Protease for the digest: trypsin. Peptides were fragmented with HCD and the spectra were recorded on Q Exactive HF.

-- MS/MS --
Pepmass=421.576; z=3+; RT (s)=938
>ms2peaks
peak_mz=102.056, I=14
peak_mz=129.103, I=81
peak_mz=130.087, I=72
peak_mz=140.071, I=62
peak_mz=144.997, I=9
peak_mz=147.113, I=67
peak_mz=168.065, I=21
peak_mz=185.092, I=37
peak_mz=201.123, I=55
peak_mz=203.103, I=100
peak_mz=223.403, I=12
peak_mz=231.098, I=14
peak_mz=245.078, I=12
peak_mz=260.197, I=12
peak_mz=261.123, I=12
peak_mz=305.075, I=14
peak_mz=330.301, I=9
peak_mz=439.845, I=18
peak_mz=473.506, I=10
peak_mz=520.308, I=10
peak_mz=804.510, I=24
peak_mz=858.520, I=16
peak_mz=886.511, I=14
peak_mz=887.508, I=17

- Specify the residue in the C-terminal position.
  It is lysine (K).

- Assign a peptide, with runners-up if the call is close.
    TEDIKRPYIK, 0.99

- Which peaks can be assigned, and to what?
  a2 = 203.103; y1-H2O = 129.103; y1-NH3 = 130.087; y1 = 147.113; y6 = 804.510; b2 = 231.098; imm. E = 102.056; internal PY = 261.123; y2 = 260.197; internal ED = 245.078; y4 = 520.308

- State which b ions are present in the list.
  b2.

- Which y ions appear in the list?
  y1, y2, y4 and y6.